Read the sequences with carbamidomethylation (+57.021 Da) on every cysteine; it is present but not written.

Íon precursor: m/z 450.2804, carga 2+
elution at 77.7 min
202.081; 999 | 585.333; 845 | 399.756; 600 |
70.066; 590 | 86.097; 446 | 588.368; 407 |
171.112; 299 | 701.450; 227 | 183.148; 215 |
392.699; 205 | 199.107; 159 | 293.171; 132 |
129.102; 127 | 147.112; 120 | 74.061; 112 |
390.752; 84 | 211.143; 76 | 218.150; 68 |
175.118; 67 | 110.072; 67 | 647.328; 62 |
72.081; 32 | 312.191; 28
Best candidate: TPLTVAVAK, probability 99%
Molecular formula: C41H74N10O12; Theoretical neutral mass: 898.5488 Da; Share of listed intensity explained: 60%; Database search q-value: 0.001; Species: Pseudomonas putida; Stretches of unproven order: T4-V7
Assignments: 147.112: y1; 218.150: y2; 588.368: y6; 701.450: y7; 399.756: y8++; 199.107: b2; 312.191: b3; 129.102: y1-H2O; 390.752: y8-H2O++; 74.061: a1; 171.112: a2; 183.148: internal-PL-CO; 211.143: internal-PL; 70.066: P immonium; 72.081: V immonium; 86.097: L/I immonium

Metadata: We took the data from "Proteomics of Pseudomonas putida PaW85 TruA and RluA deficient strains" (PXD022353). Organism of origin: Pseudomonas putida KT2440. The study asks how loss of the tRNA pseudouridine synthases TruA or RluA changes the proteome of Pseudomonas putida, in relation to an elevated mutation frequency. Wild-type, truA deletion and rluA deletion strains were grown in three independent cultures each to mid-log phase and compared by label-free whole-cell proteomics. Recorded for this sample: strain: PaW85 (KT2440 isogenic); material: whole cells; genotype: rluA deletion; medium: M9 glucose + casamino acids; time: mid-log phase. Digested with trypsin. The experiment used LTQ Orbitrap XL as its mass spectrometer.